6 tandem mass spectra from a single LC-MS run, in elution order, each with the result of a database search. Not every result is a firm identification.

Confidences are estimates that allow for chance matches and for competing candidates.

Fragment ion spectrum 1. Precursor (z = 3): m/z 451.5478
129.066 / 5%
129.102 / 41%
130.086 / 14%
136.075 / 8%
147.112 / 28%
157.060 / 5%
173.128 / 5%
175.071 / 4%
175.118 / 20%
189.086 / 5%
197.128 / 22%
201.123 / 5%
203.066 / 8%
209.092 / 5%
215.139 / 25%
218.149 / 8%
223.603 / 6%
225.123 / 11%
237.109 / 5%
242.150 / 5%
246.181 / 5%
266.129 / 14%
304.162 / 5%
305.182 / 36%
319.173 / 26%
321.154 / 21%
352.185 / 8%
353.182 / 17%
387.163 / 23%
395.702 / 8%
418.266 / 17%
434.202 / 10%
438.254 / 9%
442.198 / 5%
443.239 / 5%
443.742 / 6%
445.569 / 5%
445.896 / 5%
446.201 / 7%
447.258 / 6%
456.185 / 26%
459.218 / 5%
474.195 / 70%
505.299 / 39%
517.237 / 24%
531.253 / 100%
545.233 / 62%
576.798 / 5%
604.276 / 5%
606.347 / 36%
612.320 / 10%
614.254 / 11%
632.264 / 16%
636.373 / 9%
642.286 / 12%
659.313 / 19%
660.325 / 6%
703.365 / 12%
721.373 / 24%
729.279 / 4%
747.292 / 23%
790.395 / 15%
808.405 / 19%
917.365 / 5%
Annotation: 147.112 is y(1), 218.149 is y(2), 305.182 is y(3), 418.266 is y(4), 505.299 is y(5), 606.347 is y(6), 721.373 is y(7), 808.405 is y(8), 387.163 is b(3), 474.195 is b(4), 545.233 is b(5), 632.264 is b(6), 747.292 is b(7), 129.102 is y(1)-H2O, 130.086 is y(1)-NH3, 201.123 is y(2)-NH3, 703.365 is y(7)-H2O, 352.185 is y(7)-H2O(2+), 790.395 is y(8)-H2O, 395.702 is y(8)-H2O(2+), 456.185 is b(4)-H2O, 614.254 is b(6)-H2O, 729.279 is b(7)-H2O, 917.365 is b(9)-H2O, 446.201 is a(4), 517.237 is a(5), 175.071 is int(SD-CO), 189.086 is int(TS), 203.066 is int(SD)
Ranking:
1. [Formyl]-RSDSASDTSISAK (0.75)
2. RS[Formyl]DSASDTSISAK (0.15)
Protein: Cell wall-binding repeat protein (CLOSTASPAR_06705, C0DBP8)
Location: 77-89
Precursor neutral mass: 1351.622 Da

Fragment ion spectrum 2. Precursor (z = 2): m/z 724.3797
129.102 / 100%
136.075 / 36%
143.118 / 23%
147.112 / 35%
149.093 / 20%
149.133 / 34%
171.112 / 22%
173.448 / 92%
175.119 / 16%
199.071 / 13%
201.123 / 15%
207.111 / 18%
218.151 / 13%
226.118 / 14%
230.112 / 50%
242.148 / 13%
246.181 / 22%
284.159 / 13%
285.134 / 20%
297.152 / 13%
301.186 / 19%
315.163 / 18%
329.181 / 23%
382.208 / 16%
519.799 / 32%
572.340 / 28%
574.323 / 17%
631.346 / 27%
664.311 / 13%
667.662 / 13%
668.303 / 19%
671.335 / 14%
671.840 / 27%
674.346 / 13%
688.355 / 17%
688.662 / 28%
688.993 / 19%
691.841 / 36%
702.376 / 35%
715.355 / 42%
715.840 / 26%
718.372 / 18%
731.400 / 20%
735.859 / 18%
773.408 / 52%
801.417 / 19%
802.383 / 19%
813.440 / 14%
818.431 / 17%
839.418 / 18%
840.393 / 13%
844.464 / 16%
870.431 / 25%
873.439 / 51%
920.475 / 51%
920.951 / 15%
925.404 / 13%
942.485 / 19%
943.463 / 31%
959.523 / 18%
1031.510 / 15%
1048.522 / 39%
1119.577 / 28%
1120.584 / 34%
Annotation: 147.112 is y(1), 246.181 is y(2), 574.323 is y(5), 631.346 is y(6), 702.376 is y(7), 773.408 is y(8), 920.475 is y(9), 1048.522 is y(10), 1119.577 is y(11), 230.112 is b(3), 329.181 is b(4), 129.102 is y(1)-H2O, 1031.510 is y(10)-NH3, 382.208 is b(5)-H2O, 301.186 is a(4), 242.148 is int(AVA), 1120.584 is y(11) 13C
Ranking:
1. TGAVAQFAAGGK[Formyl]DVK (0.90)
Calculated mass: 1446.7467 Da
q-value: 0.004
Precursor neutral mass: 1446.745 Da

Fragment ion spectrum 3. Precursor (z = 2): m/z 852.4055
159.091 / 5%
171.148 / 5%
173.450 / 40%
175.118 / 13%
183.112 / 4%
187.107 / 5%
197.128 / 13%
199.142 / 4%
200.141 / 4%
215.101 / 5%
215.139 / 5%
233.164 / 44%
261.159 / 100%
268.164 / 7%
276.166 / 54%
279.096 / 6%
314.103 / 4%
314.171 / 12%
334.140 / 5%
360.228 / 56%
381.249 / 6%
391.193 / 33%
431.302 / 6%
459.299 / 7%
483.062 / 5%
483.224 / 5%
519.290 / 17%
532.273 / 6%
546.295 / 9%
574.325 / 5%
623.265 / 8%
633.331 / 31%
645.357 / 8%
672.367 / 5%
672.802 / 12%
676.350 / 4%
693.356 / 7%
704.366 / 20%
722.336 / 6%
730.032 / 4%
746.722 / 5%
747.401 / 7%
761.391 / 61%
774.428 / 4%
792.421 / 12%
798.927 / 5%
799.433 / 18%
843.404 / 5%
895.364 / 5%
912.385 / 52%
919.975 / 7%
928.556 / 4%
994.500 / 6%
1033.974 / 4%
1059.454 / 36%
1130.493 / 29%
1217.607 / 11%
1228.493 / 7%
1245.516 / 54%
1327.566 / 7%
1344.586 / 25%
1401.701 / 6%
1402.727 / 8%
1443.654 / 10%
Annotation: 175.118 is y(1), 276.166 is y(2), 391.193 is y(3), 519.290 is y(4), 633.331 is y(5), 704.366 is y(6), 761.391 is y(7), 912.385 is y(8), 1059.454 is y(9), 1130.493 is y(10), 1245.516 is y(11), 623.265 is y(11)(2+), 1344.586 is y(12), 672.802 is y(12)(2+), 1443.654 is y(13), 722.336 is y(13)(2+), 261.159 is b(2), 360.228 is b(3), 459.299 is b(4), 574.325 is b(5), 645.357 is b(6), 792.421 is b(7), 895.364 is y(8)-NH3, 1228.493 is y(11)-NH3, 1327.566 is y(12)-NH3, 774.428 is b(7)-H2O, 233.164 is a(2), 431.302 is a(4), 843.404 is p-H2O(2+), 187.107 is int(VD-CO), 215.101 is int(VD), 314.171 is int(VVD), 334.140 is int(DAF)
Ranking:
1. LFVVDAFC[+47.9847]GANKDTR (0.40)
Precursor neutral mass: 1702.796 Da

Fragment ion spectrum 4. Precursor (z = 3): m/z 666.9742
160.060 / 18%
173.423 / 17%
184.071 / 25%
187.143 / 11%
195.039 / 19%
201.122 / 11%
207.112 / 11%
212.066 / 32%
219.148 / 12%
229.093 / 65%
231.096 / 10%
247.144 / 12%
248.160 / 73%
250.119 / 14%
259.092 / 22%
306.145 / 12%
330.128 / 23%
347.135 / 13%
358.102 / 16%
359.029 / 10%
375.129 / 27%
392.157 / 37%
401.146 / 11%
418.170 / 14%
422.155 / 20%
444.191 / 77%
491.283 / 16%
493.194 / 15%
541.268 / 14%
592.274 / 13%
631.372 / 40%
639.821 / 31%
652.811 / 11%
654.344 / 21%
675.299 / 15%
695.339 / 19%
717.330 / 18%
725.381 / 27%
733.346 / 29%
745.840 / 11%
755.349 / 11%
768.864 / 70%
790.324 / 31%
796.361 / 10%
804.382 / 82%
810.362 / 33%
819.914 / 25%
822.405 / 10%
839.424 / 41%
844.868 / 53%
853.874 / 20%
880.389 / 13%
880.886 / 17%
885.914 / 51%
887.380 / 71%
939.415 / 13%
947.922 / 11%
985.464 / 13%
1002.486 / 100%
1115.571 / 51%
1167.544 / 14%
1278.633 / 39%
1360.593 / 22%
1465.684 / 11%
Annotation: nothing assigned
Ranking: unassigned
Precursor neutral mass: 1997.901 Da

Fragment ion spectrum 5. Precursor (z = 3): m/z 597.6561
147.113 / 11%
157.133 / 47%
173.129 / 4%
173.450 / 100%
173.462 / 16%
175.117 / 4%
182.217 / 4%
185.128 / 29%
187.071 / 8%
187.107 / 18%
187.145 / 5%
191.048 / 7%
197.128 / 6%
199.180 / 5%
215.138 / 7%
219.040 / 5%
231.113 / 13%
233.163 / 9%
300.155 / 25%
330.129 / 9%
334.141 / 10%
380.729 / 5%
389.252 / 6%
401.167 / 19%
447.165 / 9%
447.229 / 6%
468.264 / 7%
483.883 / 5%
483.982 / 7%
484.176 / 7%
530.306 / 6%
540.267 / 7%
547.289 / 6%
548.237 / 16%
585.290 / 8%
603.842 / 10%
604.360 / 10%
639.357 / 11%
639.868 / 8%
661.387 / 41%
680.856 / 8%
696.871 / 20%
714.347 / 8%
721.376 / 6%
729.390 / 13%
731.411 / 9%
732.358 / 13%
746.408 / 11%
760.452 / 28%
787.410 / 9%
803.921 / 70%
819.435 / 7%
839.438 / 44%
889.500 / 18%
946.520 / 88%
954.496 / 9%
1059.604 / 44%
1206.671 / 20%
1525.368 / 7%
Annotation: 147.113 is y(1), 604.360 is y(5), 661.387 is y(6), 760.452 is y(7), 380.729 is y(7)(2+), 889.500 is y(8), 946.520 is y(9), 1059.604 is y(10), 530.306 is y(10)(2+), 1206.671 is y(11), 603.842 is y(11)(2+), 639.357 is y(12)(2+), 696.871 is y(13)(2+), 746.408 is y(14)(2+), 803.921 is y(15)(2+), 839.438 is y(16)(2+), 185.128 is b(2), 300.155 is b(3), 585.290 is b(6), 732.358 is b(7), 714.347 is b(7)-H2O, 157.133 is a(2), 187.071 is int(AD), 330.129 is int(DVD), 334.141 is int(DAF), 401.167 is int(ADVD)
Ranking:
1. LADVDAFLGEVGT[Formyl]TVKK (0.45)
2. LADVDAFLGEVGTT[Formyl]VKK (0.45)
Protein: Glucan-binding YG repeat protein (ABID13_002364, A0ABV2FXG7)
Location: 485-501
Precursor neutral mass: 1789.946 Da

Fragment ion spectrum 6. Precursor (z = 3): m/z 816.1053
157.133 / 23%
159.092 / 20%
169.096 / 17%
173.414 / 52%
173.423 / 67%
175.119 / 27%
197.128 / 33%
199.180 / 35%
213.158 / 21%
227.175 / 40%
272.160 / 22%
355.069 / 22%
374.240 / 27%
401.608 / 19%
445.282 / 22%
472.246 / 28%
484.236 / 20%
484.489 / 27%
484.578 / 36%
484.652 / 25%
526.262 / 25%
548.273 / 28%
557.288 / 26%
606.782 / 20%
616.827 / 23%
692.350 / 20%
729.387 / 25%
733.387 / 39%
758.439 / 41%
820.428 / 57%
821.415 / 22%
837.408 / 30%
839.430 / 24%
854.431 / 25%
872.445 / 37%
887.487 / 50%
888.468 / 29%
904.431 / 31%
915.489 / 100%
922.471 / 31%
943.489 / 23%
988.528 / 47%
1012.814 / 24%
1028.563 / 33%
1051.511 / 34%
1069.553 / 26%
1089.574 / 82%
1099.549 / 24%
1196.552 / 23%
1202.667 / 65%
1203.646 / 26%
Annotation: 374.240 is y(3), 445.282 is y(4), 758.439 is y(7), 887.487 is y(8), 988.528 is y(9), 1089.574 is y(10), 1202.667 is y(11), 272.160 is b(3), 872.445 is b(9), 943.489 is b(10), 854.431 is b(9)-H2O, 915.489 is a(10)
Ranking:
1. SALQNATSVASTLLTTES[Formyl]VVANIK (0.40)
Precursor neutral mass: 2445.294 Da

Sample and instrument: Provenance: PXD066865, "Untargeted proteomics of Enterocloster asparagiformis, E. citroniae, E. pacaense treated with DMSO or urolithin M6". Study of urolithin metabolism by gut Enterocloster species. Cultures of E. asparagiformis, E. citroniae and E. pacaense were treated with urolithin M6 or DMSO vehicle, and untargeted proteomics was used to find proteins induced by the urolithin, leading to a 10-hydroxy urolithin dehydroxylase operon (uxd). Sample details: material: cell lysate; treatment: vehicle (DMSO); time: 4 h. The digesting enzyme was trypsin. Measurements were performed with Orbitrap Fusion as the instrument.